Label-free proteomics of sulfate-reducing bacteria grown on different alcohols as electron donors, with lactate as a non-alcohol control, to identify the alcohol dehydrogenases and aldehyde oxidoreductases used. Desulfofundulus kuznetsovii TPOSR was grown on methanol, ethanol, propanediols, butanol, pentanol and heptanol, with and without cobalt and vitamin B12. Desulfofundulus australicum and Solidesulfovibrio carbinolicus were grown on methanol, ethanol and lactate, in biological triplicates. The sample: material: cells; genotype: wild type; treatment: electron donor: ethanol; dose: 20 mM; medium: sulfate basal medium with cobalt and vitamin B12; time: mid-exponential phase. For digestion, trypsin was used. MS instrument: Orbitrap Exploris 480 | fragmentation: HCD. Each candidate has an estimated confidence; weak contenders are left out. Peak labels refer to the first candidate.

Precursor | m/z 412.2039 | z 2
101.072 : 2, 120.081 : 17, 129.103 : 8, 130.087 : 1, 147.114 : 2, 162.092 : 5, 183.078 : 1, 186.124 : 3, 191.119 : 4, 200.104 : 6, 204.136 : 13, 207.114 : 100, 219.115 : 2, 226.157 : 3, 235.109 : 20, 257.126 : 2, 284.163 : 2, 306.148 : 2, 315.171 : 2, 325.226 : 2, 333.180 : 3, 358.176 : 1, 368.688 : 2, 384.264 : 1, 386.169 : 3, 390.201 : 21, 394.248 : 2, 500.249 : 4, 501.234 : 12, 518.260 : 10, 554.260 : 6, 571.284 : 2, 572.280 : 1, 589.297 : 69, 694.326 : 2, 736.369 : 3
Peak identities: {"immonium Q": 101.072, "immonium F": 120.081, "y1-18": 129.103, "y1-17": 130.087, "y1": 147.114, "y2-18": 186.124, "int. FA-28": 191.119, "int. AQ": 200.104, "y2": 204.136, "a2": 207.114, "int. FA": 219.115, "b2": 235.109, "int. AQG": 257.126, "b3": 306.148, "y3-18": 315.171, "y3": 333.180, "y7^2": 368.688, "int. AQGE": 386.169, "y4": 390.201, "y5-18": 500.249, "y5-17": 501.234, "y5": 518.260, "y6-18": 571.284, "y6": 589.297, "y7": 736.369}
Top hit: SFAQGEGK
Match confidence: 99%
Explained intensity: 92%; Bond coverage: 7 of 7; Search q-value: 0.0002; Source protein: DNA-directed RNA polymerase subunit beta' (rpoC, A0A4P6HIE3); Location: 525-532; Order taken from the database: none